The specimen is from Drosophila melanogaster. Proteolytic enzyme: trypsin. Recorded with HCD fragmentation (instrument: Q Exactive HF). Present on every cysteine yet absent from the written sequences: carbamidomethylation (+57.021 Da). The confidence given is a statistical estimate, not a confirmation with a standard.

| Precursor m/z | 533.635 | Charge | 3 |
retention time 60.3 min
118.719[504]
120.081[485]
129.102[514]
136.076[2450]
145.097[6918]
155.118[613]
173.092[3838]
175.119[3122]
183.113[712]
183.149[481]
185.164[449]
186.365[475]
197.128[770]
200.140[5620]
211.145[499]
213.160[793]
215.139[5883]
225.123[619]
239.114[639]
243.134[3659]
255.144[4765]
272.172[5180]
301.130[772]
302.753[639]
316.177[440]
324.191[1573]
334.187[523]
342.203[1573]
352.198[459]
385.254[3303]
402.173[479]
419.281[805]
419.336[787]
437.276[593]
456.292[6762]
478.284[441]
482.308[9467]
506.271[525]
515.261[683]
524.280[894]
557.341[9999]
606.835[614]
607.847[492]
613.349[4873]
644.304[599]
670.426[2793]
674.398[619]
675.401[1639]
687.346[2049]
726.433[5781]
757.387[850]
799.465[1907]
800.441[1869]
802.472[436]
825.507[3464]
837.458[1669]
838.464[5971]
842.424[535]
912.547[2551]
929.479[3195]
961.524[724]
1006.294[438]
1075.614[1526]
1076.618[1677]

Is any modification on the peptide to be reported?
No, nothing to report.

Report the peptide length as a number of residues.
14 residues in total.

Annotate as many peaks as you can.
175.119 (y1 +R); 272.172 (y2 +P); 385.254 (y3 +I); 456.292 (y4 +A); 557.341 (y5 +T); 670.426 (y6 +I); 799.465 (y7 +E); 912.547 (y8 +L); 1075.614 (y9 +Y); 606.835 (y10++ +H); 173.092 (b2 +TA); 524.280 (b5 +LTH); 687.346 (b6 +Y); 800.441 (b7 +L); 929.479 (b8 +E); 255.144 (y2-NH3); 506.271 (b5-H2O); 145.097 (a2); 183.149 (int IP-CO); 197.128 (int LT-H2O); 211.145 (int IP); 215.139 (int LT); 239.114 (int TH); 301.130 (int HY); 334.187 (int LTH-H2O); 352.198 (int LTH); 515.261 (int LTHY); 136.076 (imm(Y)); 1076.618 (y9 isotope)

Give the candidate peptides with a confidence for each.
TALTHYLEITAIPR
Conf.: 0.99
Probable second peptide in the scan: ELVLMPLPR [z=2] - 243.134 (b2); 342.203 (b3); 482.308 (y4); 613.349 (y5); 726.433 (y6); 825.507 (y7)